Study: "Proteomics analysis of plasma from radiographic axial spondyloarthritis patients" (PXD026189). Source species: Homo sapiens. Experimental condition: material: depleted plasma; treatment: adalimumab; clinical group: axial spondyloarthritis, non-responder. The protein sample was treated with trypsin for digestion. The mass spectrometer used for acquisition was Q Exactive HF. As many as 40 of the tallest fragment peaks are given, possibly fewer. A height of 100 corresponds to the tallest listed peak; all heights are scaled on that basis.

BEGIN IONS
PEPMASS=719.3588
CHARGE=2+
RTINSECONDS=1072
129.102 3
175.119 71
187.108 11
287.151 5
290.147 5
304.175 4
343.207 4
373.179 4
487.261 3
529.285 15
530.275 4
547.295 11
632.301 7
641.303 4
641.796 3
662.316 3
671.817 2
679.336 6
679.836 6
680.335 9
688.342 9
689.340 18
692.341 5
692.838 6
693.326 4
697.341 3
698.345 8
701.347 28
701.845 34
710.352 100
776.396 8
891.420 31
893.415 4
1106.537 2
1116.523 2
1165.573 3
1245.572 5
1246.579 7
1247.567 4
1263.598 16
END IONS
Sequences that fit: {"FRETLEDTRDR": 0.99}
Elemental formula: C59H96N20O22
Calculated mass: 1436.7008 Da
Precursor error: +1.6 ppm
Bond coverage: 5 of 10
Protein's organism: Homo sapiens
Observed mass: 1436.703 Da
Order taken from the database: F1-R2, E3-E6, T8-R9
Interpreted peaks: y1 (175.119), b2-NH3 (287.151), y2 (290.147), b2 (304.175), y4-H2O (529.285), y4 (547.295), b10(2+) (632.301), y5 (662.316), precursor-H2O(2+) (710.352), b6 (776.396), b7 (891.420), y9-H2O (1116.523), b10-NH3 (1246.579), b10 (1263.598)